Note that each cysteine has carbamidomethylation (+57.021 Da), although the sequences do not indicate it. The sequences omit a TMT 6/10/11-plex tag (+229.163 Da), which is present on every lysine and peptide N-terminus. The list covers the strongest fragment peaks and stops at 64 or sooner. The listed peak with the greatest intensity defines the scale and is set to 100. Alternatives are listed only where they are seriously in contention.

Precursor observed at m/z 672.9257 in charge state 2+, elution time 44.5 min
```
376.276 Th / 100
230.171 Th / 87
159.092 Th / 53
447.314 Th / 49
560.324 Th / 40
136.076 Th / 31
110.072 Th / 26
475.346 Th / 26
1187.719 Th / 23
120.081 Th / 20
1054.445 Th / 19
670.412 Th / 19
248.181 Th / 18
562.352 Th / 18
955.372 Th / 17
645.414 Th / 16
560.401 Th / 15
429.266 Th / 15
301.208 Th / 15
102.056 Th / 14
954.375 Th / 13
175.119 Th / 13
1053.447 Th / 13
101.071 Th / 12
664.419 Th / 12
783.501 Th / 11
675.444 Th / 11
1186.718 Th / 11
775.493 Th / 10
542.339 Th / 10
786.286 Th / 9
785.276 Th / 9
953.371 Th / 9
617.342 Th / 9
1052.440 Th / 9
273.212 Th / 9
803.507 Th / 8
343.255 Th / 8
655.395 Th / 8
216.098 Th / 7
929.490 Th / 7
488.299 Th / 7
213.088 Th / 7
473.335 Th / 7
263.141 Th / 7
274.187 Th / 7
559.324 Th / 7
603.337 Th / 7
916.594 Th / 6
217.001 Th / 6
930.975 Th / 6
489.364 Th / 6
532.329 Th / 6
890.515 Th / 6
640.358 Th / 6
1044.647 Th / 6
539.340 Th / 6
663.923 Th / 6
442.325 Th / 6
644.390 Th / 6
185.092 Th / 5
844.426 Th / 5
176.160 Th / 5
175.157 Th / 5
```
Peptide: AQLQLWK
Probability correct: 99%
Modifications: only the fixed ones | Formula: C58[13C]8H107N13[15N]2O14 | Mass error: +2.8 ppm | Backbone bonds with an ion: 6 of 6 | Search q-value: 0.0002 | From protein: Nesprin-2 (Syne2, A0A8I5ZNW6) | Species: Rattus norvegicus | Observed mass: 1343.837 Da | Residues whose order the peaks leave open: none
Fragment assignments:
```
376.276 Th / 100 y1
230.171 Th / 87 whole tag
159.092 Th / 53 immonium W
447.314 Th / 49 ?
560.324 Th / 40 ?
136.076 Th / 31 ?
110.072 Th / 26 ?
475.346 Th / 26 ?
1187.719 Th / 23 ?
120.081 Th / 20 ?
1054.445 Th / 19 ?
670.412 Th / 19 b4
248.181 Th / 18 ?
562.352 Th / 18 y2
955.372 Th / 17 ?
645.414 Th / 16 ?
560.401 Th / 15 ?
429.266 Th / 15 b2
301.208 Th / 15 b1
102.056 Th / 14 ?
954.375 Th / 13 ?
175.119 Th / 13 ?
1053.447 Th / 13 ?
101.071 Th / 12 immonium Q
664.419 Th / 12 prec-NH3^2
783.501 Th / 11 b5
675.444 Th / 11 y3
1186.718 Th / 11 ?
775.493 Th / 10 ?
542.339 Th / 10 b3
786.286 Th / 9 ?
785.276 Th / 9 ?
953.371 Th / 9 ?
617.342 Th / 9 ?
1052.440 Th / 9 ?
273.212 Th / 9 a1
803.507 Th / 8 y4
343.255 Th / 8 ?
655.395 Th / 8 ?
216.098 Th / 7 ?
929.490 Th / 7 ?
488.299 Th / 7 ?
213.088 Th / 7 ?
473.335 Th / 7 ?
263.141 Th / 7 ?
274.187 Th / 7 ?
559.324 Th / 7 ?
603.337 Th / 7 ?
916.594 Th / 6 y5
217.001 Th / 6 ?
930.975 Th / 6 ?
489.364 Th / 6 ?
532.329 Th / 6 ?
890.515 Th / 6 ?
640.358 Th / 6 ?
1044.647 Th / 6 y6
539.340 Th / 6 ?
663.923 Th / 6 prec-H2O^2
442.325 Th / 6 ?
644.390 Th / 6 ?
185.092 Th / 5 ?
844.426 Th / 5 ?
176.160 Th / 5 ?
175.157 Th / 5 ?
```

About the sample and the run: Source organism: Rattus norvegicus. Sample conditions: material: adenohypophysis; multiplexed conditions: negative control and GnRH (gonadorelin) treated. Cleaved with trypsin. Recorded with HCD fragmentation (instrument: Q Exactive HF).